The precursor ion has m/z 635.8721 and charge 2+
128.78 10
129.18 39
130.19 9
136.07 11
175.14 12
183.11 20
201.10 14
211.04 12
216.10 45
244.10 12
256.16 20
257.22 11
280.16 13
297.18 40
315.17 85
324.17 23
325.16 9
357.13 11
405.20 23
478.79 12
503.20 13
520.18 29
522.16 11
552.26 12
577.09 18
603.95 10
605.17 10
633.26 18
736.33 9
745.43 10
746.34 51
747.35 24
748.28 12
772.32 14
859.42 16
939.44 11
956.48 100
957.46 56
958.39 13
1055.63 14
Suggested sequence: SKVPILLDSNGK, high
PTMs: none | Theoretical neutral mass: 1269.7293 Da | Mass error: +0.3 ppm | Backbone bonds with an ion: 7 of 11 | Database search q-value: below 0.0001 | Organism: Trichodesmium erythraeum | Measured neutral mass: 1269.730 Da | Order not fixed by the main ion series: S1-K2, S9-K12
Identified fragments:
128.78 10 n/a
129.18 39 y1-H2O
130.19 9 n/a
136.07 11 n/a
175.14 12 n/a
183.11 20 n/a
201.10 14 n/a
211.04 12 n/a
216.10 45 b2
244.10 12 n/a
256.16 20 n/a
257.22 11 n/a
280.16 13 n/a
297.18 40 b3-H2O
315.17 85 b3
324.17 23 n/a
325.16 9 n/a
357.13 11 n/a
405.20 23 y4
478.79 12 y9++
503.20 13 y5-NH3
520.18 29 y5
522.16 11 n/a
552.26 12 n/a
577.09 18 n/a
603.95 10 n/a
605.17 10 n/a
633.26 18 y6
736.33 9 n/a
745.43 10 n/a
746.34 51 y7
747.35 24 y7 isotope
748.28 12 n/a
772.32 14 n/a
859.42 16 y8
939.44 11 y9-NH3
956.48 100 y9
957.46 56 y9 isotope
958.39 13 n/a
1055.63 14 y10

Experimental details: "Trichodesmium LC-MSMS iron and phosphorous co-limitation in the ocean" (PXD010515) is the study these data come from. This sample is of Trichodesmium erythraeum IMS101 origin. Protease: trypsin. Mass spectrometer used: Orbitrap Fusion. MS2 resolution: low (0.5 m/z tolerance).